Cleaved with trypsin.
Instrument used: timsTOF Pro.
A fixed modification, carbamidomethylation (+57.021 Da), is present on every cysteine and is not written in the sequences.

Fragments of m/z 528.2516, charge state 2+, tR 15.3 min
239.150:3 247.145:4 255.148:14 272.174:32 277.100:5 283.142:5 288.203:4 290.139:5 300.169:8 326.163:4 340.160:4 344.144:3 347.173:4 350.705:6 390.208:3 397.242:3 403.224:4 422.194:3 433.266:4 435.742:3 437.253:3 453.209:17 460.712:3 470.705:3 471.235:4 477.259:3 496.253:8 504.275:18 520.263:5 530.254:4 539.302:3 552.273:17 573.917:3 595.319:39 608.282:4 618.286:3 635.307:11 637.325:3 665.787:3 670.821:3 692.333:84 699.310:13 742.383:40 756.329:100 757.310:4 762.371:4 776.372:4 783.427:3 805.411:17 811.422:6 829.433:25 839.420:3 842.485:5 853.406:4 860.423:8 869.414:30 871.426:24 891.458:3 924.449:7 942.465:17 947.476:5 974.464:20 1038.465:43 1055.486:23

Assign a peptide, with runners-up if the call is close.
WLGM[Oxidation]VYDR
Certainty: 99%

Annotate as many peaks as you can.
m/z 453.209: y3 +YDR
m/z 552.273: y4 +V
m/z 699.310: y5 +M[Oxidation]
m/z 756.329: y6 +G
m/z 869.414: y7 +L
m/z 300.169: b2 +WL
m/z 635.307: y5-CH4SO
m/z 692.333: y6-CH4SO
m/z 805.411: y7-CH4SO
m/z 272.174: a2
m/z 496.253: prec-CH4SO++
m/z 1055.486: prec
Probable second peptide in the scan: LAEFGTVYR (2+), giving y5 595.319, y6 742.383, y7 871.426, y8 942.465